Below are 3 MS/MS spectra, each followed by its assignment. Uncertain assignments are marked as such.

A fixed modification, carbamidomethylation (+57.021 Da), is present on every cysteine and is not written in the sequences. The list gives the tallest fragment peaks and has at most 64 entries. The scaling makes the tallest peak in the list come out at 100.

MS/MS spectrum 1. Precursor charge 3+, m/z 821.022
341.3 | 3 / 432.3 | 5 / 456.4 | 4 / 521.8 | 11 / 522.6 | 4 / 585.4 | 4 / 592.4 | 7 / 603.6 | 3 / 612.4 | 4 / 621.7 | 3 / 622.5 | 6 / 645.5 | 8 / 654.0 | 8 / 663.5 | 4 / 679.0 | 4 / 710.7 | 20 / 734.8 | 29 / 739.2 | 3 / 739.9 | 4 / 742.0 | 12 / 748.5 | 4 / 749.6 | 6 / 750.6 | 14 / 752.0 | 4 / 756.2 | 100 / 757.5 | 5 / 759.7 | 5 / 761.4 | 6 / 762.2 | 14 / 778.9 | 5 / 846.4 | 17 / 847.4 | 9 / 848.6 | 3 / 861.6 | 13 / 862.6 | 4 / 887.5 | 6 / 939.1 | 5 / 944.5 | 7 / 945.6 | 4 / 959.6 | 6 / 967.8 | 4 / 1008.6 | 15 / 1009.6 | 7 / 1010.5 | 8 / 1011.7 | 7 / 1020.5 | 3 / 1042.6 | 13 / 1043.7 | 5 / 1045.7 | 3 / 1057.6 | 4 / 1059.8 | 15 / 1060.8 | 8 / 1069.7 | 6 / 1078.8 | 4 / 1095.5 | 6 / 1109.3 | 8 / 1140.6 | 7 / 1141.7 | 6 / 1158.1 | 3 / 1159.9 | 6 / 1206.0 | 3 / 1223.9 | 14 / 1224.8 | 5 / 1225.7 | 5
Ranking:
* ALRDEYIM(ox)SKT(ph)LGS(ph)GACGEVK, medium, 75%
* ALRDEYIM(ox)S(ph)KTLGS(ph)GACGEVK, very low, 25%
Localization is not certain.
From protein: Serine/threonine-protein kinase Chk2 (CHEK2, O96017)
Fragment assignments (best match): 432.3 [y4], 592.4 [y5 +C], 663.5 [y6 +A], 887.5 [y8 +S(ph)G], 944.5 [y9 +G], 1057.6 [y10 +L], 939.1 [y16^2], 341.3 [b3 +ALR], 456.4 [b4 +D], 585.4 [b5 +E], 748.5 [b6 +Y], 861.6 [b7 +I], 1008.6 [b8 +M(ox)], 1095.5 [b9 +S], 1158.1 [b20^2], 846.4 [y9-H3PO4], 959.6 [y10-H3PO4], 1140.6 [y11-H3PO4], 752.0 [y14-H3PO4^2], 654.0 [b11-H3PO4^2], 710.7 [b12-H3PO4^2], 750.6 [b12-H2O^2], 739.2 [b13-H3PO4^2], 1059.8 [b19-H3PO4^2], 1109.3 [b20-H3PO4^2], 847.4 [y9-H3PO4 M+1], 862.6 [b7 M+1], 945.6 [y9 M+1], 1009.6 [b8 M+1], 1141.7 [y11-H3PO4 M+1]

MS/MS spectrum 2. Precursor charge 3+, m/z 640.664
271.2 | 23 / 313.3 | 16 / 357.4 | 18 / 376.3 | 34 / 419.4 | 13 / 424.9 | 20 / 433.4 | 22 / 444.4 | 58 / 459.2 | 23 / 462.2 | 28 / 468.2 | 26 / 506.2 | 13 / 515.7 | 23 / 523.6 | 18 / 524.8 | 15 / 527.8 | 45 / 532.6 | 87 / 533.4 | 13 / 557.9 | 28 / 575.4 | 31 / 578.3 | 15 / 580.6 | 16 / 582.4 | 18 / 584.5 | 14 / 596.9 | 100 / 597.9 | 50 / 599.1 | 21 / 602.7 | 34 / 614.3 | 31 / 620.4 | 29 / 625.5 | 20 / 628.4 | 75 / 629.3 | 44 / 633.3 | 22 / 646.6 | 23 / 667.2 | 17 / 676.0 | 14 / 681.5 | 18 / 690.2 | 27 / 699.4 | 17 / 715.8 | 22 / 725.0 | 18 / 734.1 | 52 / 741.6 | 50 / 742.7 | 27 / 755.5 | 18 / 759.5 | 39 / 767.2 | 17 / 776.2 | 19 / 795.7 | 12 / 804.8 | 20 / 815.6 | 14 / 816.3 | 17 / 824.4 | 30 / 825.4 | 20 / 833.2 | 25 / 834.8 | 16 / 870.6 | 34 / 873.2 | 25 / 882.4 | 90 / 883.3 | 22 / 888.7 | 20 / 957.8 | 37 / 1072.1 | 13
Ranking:
* RRPLNNNSEIALSLS(ph)R, low, 45%
* RRPLNNNS(ph)EIALSLSR, low, 40%
* RRPLNNNSEIALS(ph)LSR, very low, 10%
Localization is not certain.
From protein: Serine/threonine-protein kinase Chk2 (CHEK2, O96017)
Fragment assignments (best match): 699.4 [y12^2], 804.8 [y14^2 +PL], 882.4 [y15^2 +R], 313.3 [b2 +RR], 376.3 [b6^2], 433.4 [b7^2 +N], 444.4 [y4-H3PO4], 628.4 [y6-H3PO4], 506.2 [b4-NH3], 620.4 [b5-NH3], 824.4 [b15-H3PO4^2], 633.3 [b11^2 or y11-H2O^2]

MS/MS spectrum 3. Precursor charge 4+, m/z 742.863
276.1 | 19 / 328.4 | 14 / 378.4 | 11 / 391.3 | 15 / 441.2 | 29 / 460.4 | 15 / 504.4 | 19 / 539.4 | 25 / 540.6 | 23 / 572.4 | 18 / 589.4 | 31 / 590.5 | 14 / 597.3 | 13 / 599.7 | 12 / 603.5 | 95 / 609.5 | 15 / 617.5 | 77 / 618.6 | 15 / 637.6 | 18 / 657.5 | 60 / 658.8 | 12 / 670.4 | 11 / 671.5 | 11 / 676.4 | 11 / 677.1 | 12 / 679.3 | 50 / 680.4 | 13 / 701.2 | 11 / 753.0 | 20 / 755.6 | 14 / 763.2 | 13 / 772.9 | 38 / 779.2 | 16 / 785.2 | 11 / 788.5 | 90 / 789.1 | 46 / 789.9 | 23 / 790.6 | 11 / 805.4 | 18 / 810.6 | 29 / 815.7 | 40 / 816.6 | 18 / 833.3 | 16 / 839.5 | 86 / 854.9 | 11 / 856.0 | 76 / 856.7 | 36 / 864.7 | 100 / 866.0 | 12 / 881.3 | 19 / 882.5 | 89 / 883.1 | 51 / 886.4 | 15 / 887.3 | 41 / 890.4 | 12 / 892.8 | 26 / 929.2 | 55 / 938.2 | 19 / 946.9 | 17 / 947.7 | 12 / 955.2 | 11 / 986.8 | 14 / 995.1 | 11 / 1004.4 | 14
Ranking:
* FQDLLSEENESTALPQVLAQPS(ph)TSRK, very low, 35%
* FQDLLSEENESTALPQVLAQPSTS(ph)RK, very low, 35%
* FQDLLSEENESTALPQVLAQPST(ph)SRK, very low, 25%
Localization is not certain.
From protein: Serine/threonine-protein kinase Chk2 (CHEK2, O96017)
Fragment assignments (best match): 755.6 [y6], 753.0 [y13^2], 788.5 [y14^2 +A], 882.5 [y16^2 +ST], 1004.4 [y18^2 +NE], 276.1 [b2 +FQ], 391.3 [b3 +D], 504.4 [b4 +L], 617.5 [b5 +L], 657.5 [y6-H3PO4], 955.2 [y18-H3PO4^2], 618.6 [b5 M+1]

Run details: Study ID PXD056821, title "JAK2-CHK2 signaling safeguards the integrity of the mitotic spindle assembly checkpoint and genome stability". The sample material stems from Homo sapiens. The instrument was LTQ Orbitrap Elite. The fragment scans are low resolution (about ±0.5 m/z).